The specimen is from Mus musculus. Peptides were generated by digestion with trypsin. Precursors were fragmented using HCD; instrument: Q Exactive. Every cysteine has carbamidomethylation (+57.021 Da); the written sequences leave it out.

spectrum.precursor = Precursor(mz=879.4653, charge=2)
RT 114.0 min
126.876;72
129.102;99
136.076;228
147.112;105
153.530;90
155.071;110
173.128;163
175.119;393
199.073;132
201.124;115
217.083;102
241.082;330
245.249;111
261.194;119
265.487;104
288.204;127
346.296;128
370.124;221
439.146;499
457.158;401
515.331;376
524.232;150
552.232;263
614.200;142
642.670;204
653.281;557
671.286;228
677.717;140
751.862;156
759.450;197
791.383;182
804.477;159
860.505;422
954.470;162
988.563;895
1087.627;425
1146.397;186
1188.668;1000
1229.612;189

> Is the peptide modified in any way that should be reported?
Reportable modification: yes; cyclisation to pyroglutamate on the N-terminus.

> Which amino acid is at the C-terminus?
R (arginine).

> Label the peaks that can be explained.
| m/z | ion |
|---|---|
| 175.12 | y1 +R |
| 288.20 | y2 +L |
| 515.33 | y4 +NI |
| 759.45 | y6 +MI |
| 860.51 | y7 +T |
| 988.56 | y8 +Q |
| 1087.63 | y9 +V |
| 1188.67 | y10 +T |
| 241.08 | b2 +(-17.03)-QE |
| 370.12 | b3 +E |
| 457.16 | b4 +S |
| 671.29 | b6 +IT |
| 439.15 | b4-18 |
| 552.23 | b5-18 |
| 653.28 | b6-18 |
| 173.13 | int. SI-28 |
| 199.07 | int. ES-18 |
| 201.12 | int. SI |
| 217.08 | int. ES |

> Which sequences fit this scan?
(-17.03)-QEESITVQTMINILR (99%)

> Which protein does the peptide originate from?
Secernin-1 (Scrn1, Q9CZC8), residues 245 to 259.